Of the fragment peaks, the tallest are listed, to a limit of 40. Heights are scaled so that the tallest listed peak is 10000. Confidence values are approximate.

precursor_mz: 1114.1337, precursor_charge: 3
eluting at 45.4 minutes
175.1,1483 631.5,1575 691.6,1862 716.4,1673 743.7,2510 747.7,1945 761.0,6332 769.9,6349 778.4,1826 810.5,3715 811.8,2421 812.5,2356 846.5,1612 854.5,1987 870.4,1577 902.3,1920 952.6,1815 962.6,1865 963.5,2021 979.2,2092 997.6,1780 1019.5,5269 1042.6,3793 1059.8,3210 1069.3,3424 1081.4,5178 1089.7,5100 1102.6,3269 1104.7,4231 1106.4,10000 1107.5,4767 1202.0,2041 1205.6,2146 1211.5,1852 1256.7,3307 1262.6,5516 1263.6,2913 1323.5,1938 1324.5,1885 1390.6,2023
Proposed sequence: HYAQYDADDDENTVAELQGVSGNCNNNNNR
Est. probability: 0.90
Lower-ranked matches: none close
Elemental formula: C133H198N44O56S
Intensity explained: 42%
Bond coverage: 11 of 29
Source protein: Protein phosphatase 1, regulatory subunit 9A (Ppp1r9a, H3BJD0)
Taxon: Mus musculus
Explained peaks:
175.1,1483(y1) 631.5,1575(none) 691.6,1862(none) 716.4,1673(none) 743.7,2510(none) 747.7,1945(none) 761.0,6332(none) 769.9,6349(b13^2+) 778.4,1826(b6) 810.5,3715(none) 811.8,2421(none) 812.5,2356(none) 846.5,1612(none) 854.5,1987(none) 870.4,1577(none) 902.3,1920(y17^2+) 952.6,1815(y18^2+) 962.6,1865(y8) 963.5,2021(none) 979.2,2092(none) 997.6,1780(none) 1019.5,5269(y9) 1042.6,3793(none) 1059.8,3210(none) 1069.3,3424(none) 1081.4,5178(none) 1089.7,5100(none) 1102.6,3269(none) 1104.7,4231(none) 1106.4,10000(y10) 1107.5,4767(y10 isotope) 1202.0,2041(none) 1205.6,2146(y11) 1211.5,1852(none) 1256.7,3307(none) 1262.6,5516(y12) 1263.6,2913(y12 isotope) 1323.5,1938(b11) 1324.5,1885(b11 isotope) 1390.6,2023(y13)

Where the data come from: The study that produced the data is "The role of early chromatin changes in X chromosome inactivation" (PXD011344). Source organism: Mus musculus. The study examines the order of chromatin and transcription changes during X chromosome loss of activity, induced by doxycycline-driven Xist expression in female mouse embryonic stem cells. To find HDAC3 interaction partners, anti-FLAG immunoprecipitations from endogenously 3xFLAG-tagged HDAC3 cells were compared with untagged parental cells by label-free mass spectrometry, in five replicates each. The sample: strain: TX1072 female embryonic stem cell line or derived clone; material: embryonic stem cell nuclear extract; extract: anti-FLAG immunoprecipitation, on-bead digest. Digestion of the proteins employed trypsin. Recorded with HCD fragmentation (instrument: Orbitrap Fusion). Fragment m/z values are accurate only to about 0.5.